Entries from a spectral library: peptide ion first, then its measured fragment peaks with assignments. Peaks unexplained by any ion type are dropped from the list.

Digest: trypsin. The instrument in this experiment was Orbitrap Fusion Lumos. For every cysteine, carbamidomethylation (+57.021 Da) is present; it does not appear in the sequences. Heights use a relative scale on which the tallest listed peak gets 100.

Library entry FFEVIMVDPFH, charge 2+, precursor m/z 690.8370
[120.0803,100](imm(F)) [156.0762,26](y1) [267.1487,44](a2) [295.1440,32](b2) [303.1451,6](y2)
[312.1530,5](internal-VDP) [342.2017,5](internal-EVI) [344.2003,5](internal-VIM) [376.1874,6](internal-FEV) [400.1978,48](y3)
[424.1866,21](b3) [473.2442,5](internal-EVIM) [515.2270,14](y4) [614.2892,9](y5) [745.3367,14](y6)
[858.4175,13](y7) [1086.5199,7](y9)
Reliability: 99%